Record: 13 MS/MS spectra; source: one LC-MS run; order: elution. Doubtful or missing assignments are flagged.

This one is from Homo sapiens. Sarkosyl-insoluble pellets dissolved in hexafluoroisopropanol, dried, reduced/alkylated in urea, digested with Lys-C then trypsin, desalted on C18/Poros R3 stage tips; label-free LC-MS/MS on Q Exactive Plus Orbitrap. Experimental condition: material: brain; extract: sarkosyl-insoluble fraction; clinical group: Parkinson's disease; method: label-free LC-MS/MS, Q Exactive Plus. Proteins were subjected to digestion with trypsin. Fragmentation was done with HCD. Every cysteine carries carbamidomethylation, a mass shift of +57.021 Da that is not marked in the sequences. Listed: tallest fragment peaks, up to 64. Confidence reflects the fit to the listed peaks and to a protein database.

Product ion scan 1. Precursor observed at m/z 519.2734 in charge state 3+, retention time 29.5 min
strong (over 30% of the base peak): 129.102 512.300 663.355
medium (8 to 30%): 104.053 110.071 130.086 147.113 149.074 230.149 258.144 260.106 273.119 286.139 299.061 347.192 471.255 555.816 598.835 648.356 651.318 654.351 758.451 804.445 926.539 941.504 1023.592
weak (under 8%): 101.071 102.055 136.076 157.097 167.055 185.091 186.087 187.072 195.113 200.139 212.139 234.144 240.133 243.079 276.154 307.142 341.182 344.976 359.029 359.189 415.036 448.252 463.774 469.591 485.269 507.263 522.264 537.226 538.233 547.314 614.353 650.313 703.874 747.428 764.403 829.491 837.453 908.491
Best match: MQGQSPPAPTRGISK selected as M+1, probability 0.99
Fragment annotation: 147.113 (y1), 234.144 (y2), 758.451 (y7), 829.491 (y8), 926.539 (y9), 463.774 (y9 2+), 1023.592 (y10), 512.300 (y10 2+), 555.816 (y11 2+), 648.356 (y13 2+), 260.106 (b2), 129.102 (y1-H2O), 130.086 (y1-NH3), 703.874 (y14-NH3 2+), 243.079 (b2-NH3), 240.133 (int(GIS-H2O)), 258.144 (int(GIS)), 273.119 (int(GQS)), 101.071 (immonium Q), 104.053 (immonium M)

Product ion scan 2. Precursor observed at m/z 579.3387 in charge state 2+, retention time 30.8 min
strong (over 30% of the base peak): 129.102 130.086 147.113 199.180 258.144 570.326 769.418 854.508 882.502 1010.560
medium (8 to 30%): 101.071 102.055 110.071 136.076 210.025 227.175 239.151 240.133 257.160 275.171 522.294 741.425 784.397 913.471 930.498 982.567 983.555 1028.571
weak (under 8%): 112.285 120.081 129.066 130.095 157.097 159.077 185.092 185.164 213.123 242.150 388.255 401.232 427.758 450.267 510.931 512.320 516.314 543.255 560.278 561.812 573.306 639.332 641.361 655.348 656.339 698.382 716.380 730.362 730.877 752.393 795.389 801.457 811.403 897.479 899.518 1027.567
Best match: LLEREGALQK selected as M+1, probability 0.99
Fragment annotation: 147.113 (y1), 275.171 (y2), 388.255 (y3), 516.314 (y5), 801.457 (y7), 401.232 (y7 2+), 930.498 (y8), 522.294 (y9 2+), 227.175 (b2), 512.320 (b4), 641.361 (b5), 698.382 (b6), 769.418 (b7), 882.502 (b8), 1010.560 (b9), 129.102 (y1-H2O), 130.086 (y1-NH3), 257.160 (y2-H2O), 258.144 (y2-NH3), 913.471 (y8-NH3), 752.393 (b7-NH3), 199.180 (a2), 741.425 (a7), 854.508 (a8), 982.567 (a9), 570.326 (precursor-NH3 2+), 129.066 (int(GA)), 242.150 (int(LQ)), 101.071 (immonium Q), 102.055 (immonium E)

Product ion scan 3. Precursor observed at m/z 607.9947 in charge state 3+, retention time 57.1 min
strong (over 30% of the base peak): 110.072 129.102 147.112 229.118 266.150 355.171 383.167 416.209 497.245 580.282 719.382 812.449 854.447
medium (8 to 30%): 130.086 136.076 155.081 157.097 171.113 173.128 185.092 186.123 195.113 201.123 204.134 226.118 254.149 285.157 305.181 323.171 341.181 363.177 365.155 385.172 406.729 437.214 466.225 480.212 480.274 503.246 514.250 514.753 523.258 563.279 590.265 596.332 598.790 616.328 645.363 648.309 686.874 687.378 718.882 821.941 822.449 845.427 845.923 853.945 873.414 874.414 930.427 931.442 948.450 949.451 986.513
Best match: IGNVM(+15.99)VTTSRNVVQTGK selected as M+2, probability 0.98
Fragment annotation: 147.112 (y1), 204.134 (y2), 305.181 (y3), 645.363 (y12 2+), 718.882 (y13 2+), 853.945 (y16 2+), 171.113 (b2), 285.157 (b3), 129.102 (y1-H2O), 130.086 (y1-NH3), 186.123 (y2-H2O), 416.209 (y4-NH3), 821.941 (y16-CH4SO 2+), 845.427 (y16-NH3 2+), 719.382 (y13 2+ isotope), 822.449 (y16-CH4SO 2+ isotope), 845.923 (y16-NH3 2+ isotope), 854.447 (y16 2+ isotope)

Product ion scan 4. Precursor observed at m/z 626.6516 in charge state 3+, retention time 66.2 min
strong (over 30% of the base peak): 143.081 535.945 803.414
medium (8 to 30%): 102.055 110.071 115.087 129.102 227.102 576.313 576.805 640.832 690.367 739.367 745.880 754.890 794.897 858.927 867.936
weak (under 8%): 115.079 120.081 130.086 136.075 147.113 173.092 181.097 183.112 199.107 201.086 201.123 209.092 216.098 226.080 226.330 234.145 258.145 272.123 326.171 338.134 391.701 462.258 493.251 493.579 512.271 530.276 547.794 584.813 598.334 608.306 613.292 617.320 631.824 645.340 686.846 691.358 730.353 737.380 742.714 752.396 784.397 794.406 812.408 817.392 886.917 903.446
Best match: AAEPEVEVEVYRRDSK selected as M+1, probability 0.99
Fragment annotation: 147.113 (y1), 234.145 (y2), 462.258 (y7 2+), 576.313 (y9 2+), 640.832 (y10 2+), 690.367 (y11 2+), 754.890 (y12 2+), 803.414 (y13 2+), 535.945 (y13 3+), 867.936 (y14 2+), 903.446 (y15 2+), 143.081 (b2), 272.123 (b3), 686.846 (b12 2+), 129.102 (y1-H2O), 130.086 (y1-NH3), 631.824 (y10-H2O 2+), 745.880 (y12-H2O 2+), 794.406 (y13-H2O 2+), 794.897 (y13-NH3 2+), 858.927 (y14-H2O 2+), 115.087 (a2), 173.092 (int(AE-CO)), 199.107 (int(EP-CO)), 201.086 (int(AE)), 209.092 (int(EP-H2O)), 227.102 (int(EP)), 326.171 (int(PEV)), 102.055 (immonium E), 136.075 (immonium Y)

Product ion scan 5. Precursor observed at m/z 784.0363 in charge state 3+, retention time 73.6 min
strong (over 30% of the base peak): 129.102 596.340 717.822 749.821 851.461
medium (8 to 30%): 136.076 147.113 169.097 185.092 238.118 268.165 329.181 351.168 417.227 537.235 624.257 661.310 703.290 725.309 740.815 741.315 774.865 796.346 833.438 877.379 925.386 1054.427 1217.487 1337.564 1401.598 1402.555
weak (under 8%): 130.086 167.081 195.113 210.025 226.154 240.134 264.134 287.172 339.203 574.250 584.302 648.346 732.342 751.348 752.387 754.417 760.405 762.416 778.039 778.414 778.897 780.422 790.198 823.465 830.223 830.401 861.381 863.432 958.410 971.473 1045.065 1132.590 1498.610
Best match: KEAPAVPSAPPSYEEATSGEGM(+15.99)K selected as M+1, probability 0.99
Fragment annotation: 147.113 (y1), 351.168 (y3), 537.235 (y5), 624.257 (y6), 725.309 (y7), 796.346 (y8), 925.386 (y9), 1054.427 (y10), 1217.487 (y11), 1401.598 (y13), 1498.610 (y14), 749.821 (y14 2+), 877.379 (y17 2+), 329.181 (b3), 596.340 (b6), 780.422 (b8), 851.461 (b9), 1132.590 (b12), 648.346 (b13 2+), 863.432 (b17 2+), 129.102 (y1-H2O), 130.086 (y1-NH3), 287.172 (y3-CH4SO), 661.310 (y7-CH4SO), 717.822 (y14-CH4SO 2+), 740.815 (y14-H2O 2+), 741.315 (y14-NH3 2+), 240.134 (b2-H2O), 762.416 (b8-H2O), 833.438 (b9-H2O), 417.227 (b9-H2O 2+), 823.465 (a9), 778.039 (precursor-NH3 3+), 167.081 (int(PS-H2O)), 169.097 (int(AP)), 185.092 (int(PS)), 195.113 (int(PP)), 268.165 (int(PAV)), 339.203 (int(APAV)), 574.250 (int(PPSYE)), 703.290 (int(PPSYEE)), 136.076 (immonium Y)

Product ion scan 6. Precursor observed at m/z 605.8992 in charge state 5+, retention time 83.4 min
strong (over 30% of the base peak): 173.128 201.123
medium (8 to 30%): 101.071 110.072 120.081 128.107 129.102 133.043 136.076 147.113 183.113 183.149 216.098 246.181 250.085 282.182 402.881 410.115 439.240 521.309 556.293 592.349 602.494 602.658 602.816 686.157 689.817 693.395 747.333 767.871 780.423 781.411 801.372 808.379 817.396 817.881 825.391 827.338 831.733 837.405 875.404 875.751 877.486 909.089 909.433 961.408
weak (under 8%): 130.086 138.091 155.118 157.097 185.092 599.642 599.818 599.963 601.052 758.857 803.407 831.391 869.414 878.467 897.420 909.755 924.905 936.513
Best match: VTVTNPDTGRYVHKDETM(+15.99)SPSTAFQVK selected as M+1, probability 0.60 / VTVTNP(+15.99)DTGRYVHKDETMSPSTAFQVK selected as M+1, probability 0.20 / VTVTN(+0.98)PDTGRYVHKDETM(+15.99)SPSTAFQVK, probability 0.05
Fragment annotation (best match): 147.113 (y1), 246.181 (y2), 521.309 (y4), 592.349 (y5), 693.395 (y6), 780.423 (y7), 877.486 (y8), 439.240 (y8 2+), 837.405 (y22 3+), 875.404 (y23 3+), 909.089 (y24 3+), 201.123 (b2), 129.102 (y1-H2O), 130.086 (y1-NH3), 183.113 (b2-H2O), 282.182 (b3-H2O), 173.128 (a2), 157.097 (int(SP-CO)), 185.092 (int(SP)), 216.098 (int(TN)), 101.071 (immonium Q), 110.072 (immonium H), 120.081 (immonium F), 136.076 (immonium Y)

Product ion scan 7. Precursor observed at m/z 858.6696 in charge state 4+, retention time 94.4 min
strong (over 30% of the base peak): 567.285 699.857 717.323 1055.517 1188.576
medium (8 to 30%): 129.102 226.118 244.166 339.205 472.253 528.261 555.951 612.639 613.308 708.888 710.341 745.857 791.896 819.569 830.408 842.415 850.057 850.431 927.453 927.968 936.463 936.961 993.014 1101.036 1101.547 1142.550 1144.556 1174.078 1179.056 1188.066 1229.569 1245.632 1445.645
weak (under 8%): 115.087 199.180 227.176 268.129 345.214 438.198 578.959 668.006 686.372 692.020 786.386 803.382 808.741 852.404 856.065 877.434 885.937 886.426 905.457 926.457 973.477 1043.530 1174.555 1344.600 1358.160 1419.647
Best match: RSSSSSATARAAPPAPSTSTLTDSSPQLPCDTPK selected as M+2, probability 0.90
Fragment annotation: 244.166 (y2), 345.214 (y3), 717.323 (y6), 830.408 (y7), 1055.517 (y9), 528.261 (y9 2+), 1142.550 (y10), 1229.569 (y11), 1344.600 (y12), 1445.645 (y13), 567.285 (b12 2+), 699.857 (b15 2+), 791.896 (b17 2+), 842.415 (b18 2+), 885.937 (b19 2+), 936.463 (b20 2+), 993.014 (b21 2+), 1043.530 (b22 2+), 1101.036 (b23 2+), 1144.556 (b24 2+), 1188.066 (b25 2+), 129.102 (y1-H2O), 973.477 (b10-H2O), 877.434 (b19-NH3 2+), 927.453 (b20-H2O 2+), 1179.056 (b25-H2O 2+), 226.118 (int(PQ)), 339.205 (int(PQL)), 936.961 (b20 2+ isotope), 1101.547 (b23 2+ isotope), 1188.576 (b25 2+ isotope)

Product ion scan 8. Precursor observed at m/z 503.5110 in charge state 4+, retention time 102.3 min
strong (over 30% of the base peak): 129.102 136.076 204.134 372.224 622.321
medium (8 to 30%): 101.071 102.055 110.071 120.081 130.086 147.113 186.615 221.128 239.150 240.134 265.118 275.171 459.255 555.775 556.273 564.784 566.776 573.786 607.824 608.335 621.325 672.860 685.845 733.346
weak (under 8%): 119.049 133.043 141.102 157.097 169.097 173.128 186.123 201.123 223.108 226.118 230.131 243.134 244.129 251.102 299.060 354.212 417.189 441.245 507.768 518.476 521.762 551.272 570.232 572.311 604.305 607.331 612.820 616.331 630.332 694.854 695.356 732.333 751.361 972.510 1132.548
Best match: QKCPERFLSLEYSPAGK selected as M+1, probability 0.99
Fragment annotation: 147.113 (y1), 204.134 (y2), 275.171 (y3), 372.224 (y4), 186.615 (y4 2+), 459.255 (y5), 230.131 (y5 2+), 622.321 (y6), 751.361 (y7), 417.189 (b3), 573.786 (b9 2+), 630.332 (b10 2+), 694.854 (b11 2+), 129.102 (y1-H2O), 130.086 (y1-NH3), 186.123 (y2-H2O), 354.212 (y4-H2O), 441.245 (y5-H2O), 221.128 (y5-H2O 2+), 604.305 (y6-H2O), 733.346 (y7-H2O), 239.150 (b2-H2O), 240.134 (b2-NH3), 120.081 (b2-H2O 2+), 521.762 (b8-NH3 2+), 564.784 (b9-H2O 2+), 621.325 (b10-H2O 2+), 685.845 (b11-H2O 2+), 101.071 (a1), 141.102 (int(PA-CO)), 169.097 (int(PA)), 173.128 (int(LS-CO)), 201.123 (int(LS)), 223.108 (int(YS-CO)), 226.118 (int(PAG)), 243.134 (int(LE)), 251.102 (int(YS)), 102.055 (immonium E), 133.043 (immonium C(cam)), 136.076 (immonium Y), 695.356 (b11 2+ isotope)

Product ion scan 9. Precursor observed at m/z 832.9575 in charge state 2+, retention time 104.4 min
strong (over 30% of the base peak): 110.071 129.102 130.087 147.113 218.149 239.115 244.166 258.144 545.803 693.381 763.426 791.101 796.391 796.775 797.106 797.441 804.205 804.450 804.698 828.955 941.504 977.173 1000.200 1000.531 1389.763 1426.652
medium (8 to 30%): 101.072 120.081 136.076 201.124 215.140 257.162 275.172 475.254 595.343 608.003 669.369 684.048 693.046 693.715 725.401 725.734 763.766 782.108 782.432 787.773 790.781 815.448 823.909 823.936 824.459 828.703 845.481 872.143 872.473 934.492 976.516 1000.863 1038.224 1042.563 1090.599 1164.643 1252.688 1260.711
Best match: ARHLQELLEVAEQK selected as M+1, probability 0.60 / another sequence or form, probability 0.40
Fragment annotation: 147.113 (y1), 275.172 (y2), 475.254 (y4), 1090.599 (b9), 545.803 (b9 2+), 595.343 (b10 2+), 1260.711 (b11), 1389.763 (b12), 129.102 (y1-H2O), 130.087 (y1-NH3), 257.162 (y2-H2O), 258.144 (y2-NH3), 823.936 (precursor-NH3 2+), 101.072 (immonium Q), 110.071 (immonium H)

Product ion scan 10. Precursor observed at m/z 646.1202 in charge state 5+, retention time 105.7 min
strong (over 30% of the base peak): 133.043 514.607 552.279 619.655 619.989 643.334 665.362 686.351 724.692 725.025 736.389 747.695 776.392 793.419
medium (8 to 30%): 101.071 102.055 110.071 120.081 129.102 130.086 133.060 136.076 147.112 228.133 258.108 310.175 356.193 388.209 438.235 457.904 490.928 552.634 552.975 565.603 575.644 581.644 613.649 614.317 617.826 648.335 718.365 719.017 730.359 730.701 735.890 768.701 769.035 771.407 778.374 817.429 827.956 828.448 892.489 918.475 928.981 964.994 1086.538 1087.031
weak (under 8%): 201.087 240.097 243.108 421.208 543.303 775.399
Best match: AWRRPTIESHHVAISDAEDCVQLNQYK selected as M+3, probability 0.99
Fragment annotation: 147.112 (y1), 310.175 (y2), 438.235 (y3), 552.279 (y4), 665.362 (y5), 793.419 (y6), 892.489 (y7), 617.826 (b10 2+), 686.351 (b11 2+), 457.904 (b11 3+), 735.890 (b12 2+), 490.928 (b12 3+), 771.407 (b13 2+), 514.607 (b13 3+), 827.956 (b14 2+), 928.981 (b16 2+), 619.655 (b16 3+), 643.334 (b17 3+), 1086.538 (b19 2+), 724.692 (b19 3+), 129.102 (y1-H2O), 130.086 (y1-NH3), 421.208 (y3-NH3), 648.335 (y5-NH3), 776.392 (y6-NH3), 201.087 (int(AE)), 228.133 (int(VQ)), 243.108 (int(NQ)), 356.193 (int(QLN)), 101.071 (immonium Q), 102.055 (immonium E), 110.071 (immonium H), 133.043 (immonium C(cam)), 136.076 (immonium Y), 619.989 (b16 3+ isotope), 725.025 (b19 3+ isotope), 736.389 (b12 2+ isotope), 1087.031 (b19 2+ isotope)

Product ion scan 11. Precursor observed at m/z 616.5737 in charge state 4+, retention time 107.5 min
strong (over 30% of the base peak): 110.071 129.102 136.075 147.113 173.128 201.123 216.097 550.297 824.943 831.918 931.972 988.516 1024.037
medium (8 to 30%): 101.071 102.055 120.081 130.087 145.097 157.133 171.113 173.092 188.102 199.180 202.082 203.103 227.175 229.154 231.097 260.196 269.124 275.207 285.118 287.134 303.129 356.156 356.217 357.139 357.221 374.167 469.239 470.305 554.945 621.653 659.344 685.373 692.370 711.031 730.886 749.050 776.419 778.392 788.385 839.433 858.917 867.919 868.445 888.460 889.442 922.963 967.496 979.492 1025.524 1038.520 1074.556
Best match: ISNTAISISDHTALAQFCKEKK selected as M+1, probability 0.99
Fragment annotation: 147.113 (y1), 275.207 (y2), 692.370 (y5), 839.433 (y6), 967.496 (y7), 1038.520 (y8), 730.886 (y12 2+), 831.918 (y14 2+), 554.945 (y14 3+), 888.460 (y15 2+), 931.972 (y16 2+), 621.653 (y16 3+), 988.516 (y17 2+), 659.344 (y17 3+), 1024.037 (y18 2+), 1074.556 (y19 2+), 201.123 (b2), 129.102 (y1-H2O), 130.087 (y1-NH3), 922.963 (y16-H2O 2+), 469.239 (b5-H2O), 173.128 (a2), 145.097 (int(TA-CO)), 173.092 (int(TA)), 188.102 (int(NT-CO)), 202.082 (int(SN)), 216.097 (int(NT)), 269.124 (int(NTA-H2O)), 285.118 (int(SNT-H2O)), 287.134 (int(NTA)), 303.129 (int(SNT)), 374.167 (int(SNTA)), 101.071 (immonium Q), 102.055 (immonium E), 110.071 (immonium H), 120.081 (immonium F)

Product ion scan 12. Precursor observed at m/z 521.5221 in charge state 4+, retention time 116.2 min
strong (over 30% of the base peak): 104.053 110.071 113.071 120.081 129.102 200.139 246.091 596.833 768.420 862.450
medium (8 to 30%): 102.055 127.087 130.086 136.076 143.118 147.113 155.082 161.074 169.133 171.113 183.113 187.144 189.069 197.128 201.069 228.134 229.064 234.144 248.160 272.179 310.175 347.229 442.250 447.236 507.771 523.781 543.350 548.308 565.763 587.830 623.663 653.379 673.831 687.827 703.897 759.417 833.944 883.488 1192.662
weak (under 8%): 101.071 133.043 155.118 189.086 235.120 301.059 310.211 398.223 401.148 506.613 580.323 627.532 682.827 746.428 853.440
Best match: MNIGMETLPHERLLHYK selected as M+1, probability 0.99
Fragment annotation: 147.113 (y1), 310.175 (y2), 447.236 (y3), 548.308 (y8 2+), 1192.662 (y9), 596.833 (y9 2+), 398.223 (y9 3+), 653.379 (y10 2+), 703.897 (y11 2+), 768.420 (y12 2+), 833.944 (y13 2+), 862.450 (y14 2+), 246.091 (b2), 129.102 (y1-H2O), 130.086 (y1-NH3), 587.830 (y9-H2O 2+), 759.417 (y12-H2O 2+), 853.440 (y14-H2O 2+), 229.064 (b2-NH3), 143.118 (int(IG-CO)), 161.074 (int(GM-CO)), 171.113 (int(IG)), 189.069 (int(GM)), 200.139 (int(NI-CO)), 228.134 (int(NI)), 235.120 (int(PH)), 746.428 (int(PHERLL)), 102.055 (immonium E), 104.053 (immonium M), 110.071 (immonium H), 136.076 (immonium Y)

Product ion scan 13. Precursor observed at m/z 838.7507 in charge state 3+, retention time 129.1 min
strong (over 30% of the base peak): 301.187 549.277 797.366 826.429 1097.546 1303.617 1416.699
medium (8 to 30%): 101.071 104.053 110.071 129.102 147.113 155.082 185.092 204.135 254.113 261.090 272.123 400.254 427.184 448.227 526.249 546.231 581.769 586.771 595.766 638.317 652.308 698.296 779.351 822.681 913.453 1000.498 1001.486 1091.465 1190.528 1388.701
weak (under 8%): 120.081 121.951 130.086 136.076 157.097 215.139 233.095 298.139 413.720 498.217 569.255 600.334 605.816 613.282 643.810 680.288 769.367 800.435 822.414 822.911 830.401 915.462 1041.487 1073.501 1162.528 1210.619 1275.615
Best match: MEQDLCRTGVLLPSSPEAEVPGK selected as M+1, probability 0.99
Fragment annotation: 147.113 (y1), 204.135 (y2), 301.187 (y3), 400.254 (y4), 600.334 (y6), 826.429 (y8), 413.720 (y8 2+), 913.453 (y9), 1000.498 (y10), 1097.546 (y11), 549.277 (y11 2+), 1210.619 (y12), 605.816 (y12 2+), 261.090 (b2), 1091.465 (b9), 546.231 (b9 2+), 1190.528 (b10), 595.766 (b10 2+), 1303.617 (b11), 652.308 (b11 2+), 1416.699 (b12), 129.102 (y1-H2O), 130.086 (y1-NH3), 448.227 (y9-H2O 2+), 586.771 (b10-H2O 2+), 233.095 (a2), 1162.528 (a10), 1275.615 (a11), 1388.701 (a12), 155.082 (int(PG)), 157.097 (int(GV)), 185.092 (int(PS)), 254.113 (int(PSS-H2O)), 272.123 (int(PSS)), 298.139 (int(PEA)), 427.184 (int(PEAE)), 498.217 (int(PSSPE)), 526.249 (int(PEAEV)), 569.255 (int(PSSPEA)), 101.071 (immonium Q), 104.053 (immonium M)